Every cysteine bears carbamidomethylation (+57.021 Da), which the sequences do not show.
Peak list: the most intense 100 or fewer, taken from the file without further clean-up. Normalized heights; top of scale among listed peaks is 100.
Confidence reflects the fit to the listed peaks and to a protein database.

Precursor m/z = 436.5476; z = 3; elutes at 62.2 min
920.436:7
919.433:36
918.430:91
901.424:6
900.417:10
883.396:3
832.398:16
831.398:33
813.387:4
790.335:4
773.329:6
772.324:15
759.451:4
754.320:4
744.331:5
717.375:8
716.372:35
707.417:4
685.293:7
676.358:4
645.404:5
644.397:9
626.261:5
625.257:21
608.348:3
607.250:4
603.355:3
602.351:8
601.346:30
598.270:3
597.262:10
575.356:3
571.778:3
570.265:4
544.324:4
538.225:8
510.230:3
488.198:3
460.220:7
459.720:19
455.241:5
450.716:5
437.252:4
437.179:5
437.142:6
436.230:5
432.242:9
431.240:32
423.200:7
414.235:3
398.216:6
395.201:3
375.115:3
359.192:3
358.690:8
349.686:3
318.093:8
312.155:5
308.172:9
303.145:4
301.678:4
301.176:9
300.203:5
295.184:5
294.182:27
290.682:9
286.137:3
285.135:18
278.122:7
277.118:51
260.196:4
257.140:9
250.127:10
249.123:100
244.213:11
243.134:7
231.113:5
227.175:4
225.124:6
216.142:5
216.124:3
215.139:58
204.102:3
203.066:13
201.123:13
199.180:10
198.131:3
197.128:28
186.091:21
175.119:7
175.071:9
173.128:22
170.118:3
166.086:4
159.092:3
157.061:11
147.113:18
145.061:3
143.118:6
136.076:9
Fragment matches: y1 (147.113) | y2 (294.182) | y3 (431.240) | y3(2+) (216.124) | y4 (544.324) | y5 (601.346) | y5(2+) (301.176) | y6 (716.372) | y6(2+) (358.690) | y7 (831.398) | y8 (918.430) | y8(2+) (459.720) | b2 (277.118) | y6-18(2+) (349.686) | y7-18 (813.387) | y8-18 (900.417) | y8-18(2+) (450.716) | y10-18(2+) (571.778) | a2 (249.123) | internal IS-28 (173.128) | internal SD-28 (175.071) | internal IS (201.123) | internal SD (203.066) | internal EI-28 (215.139) | internal EI-18 (225.124) | internal EI (243.134) | internal HF-28 (257.140) | internal HF (285.135) | internal DGL (286.137) | internal GLH (308.172) | internal SDD (318.093) | internal SDDG (375.115) | internal LHF (398.216) | internal DGLH (423.200) | internal GLHF (455.241) | internal EI-28 13C (216.142) | a2 13C (250.127) | b2 13C (278.122) | y2 13C (295.184) | y5(2+) 13C (301.678) | y6(2+) 13C (359.192) | y3 13C (432.242) | y8(2+) 13C (460.220) | y5 13C (602.351) | y5 13C2 (603.355) | y6 13C (717.375) | y7 13C (832.398) | y8-18 13C (901.424) | y8 13C (919.433) | y8 13C2 (920.436)
Candidate: FEISDDGLHFK
Estimated probability: 0.99
Modifications: none; Elemental formula: C60H86N14O19; Precursor error: +1.2 ppm; Backbone bonds with an ion: 9 of 10; Source protein: Uncharacterized protein (EHI_011850, C4LTI1); Protein positions: 307-317; Protein's organism: Entamoeba histolytica; Order taken from the database: F1-E2

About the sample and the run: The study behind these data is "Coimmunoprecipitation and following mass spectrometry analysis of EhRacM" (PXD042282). The sample is from Entamoeba histolytica HM-1:IMSS. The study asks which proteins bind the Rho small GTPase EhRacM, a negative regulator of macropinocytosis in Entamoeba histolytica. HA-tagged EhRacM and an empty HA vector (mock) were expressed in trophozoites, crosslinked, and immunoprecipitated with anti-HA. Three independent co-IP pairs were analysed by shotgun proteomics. The sample: strain: HM-1:IMSS; material: trophozoites; genotype: HA-EhRacM overexpression; treatment: DSP crosslinking; medium: BIS medium; extract: anti-HA co-immunoprecipitation eluate. Enzyme used for proteolysis: trypsin. Tandem mass spectra were obtained on Orbitrap Fusion Lumos.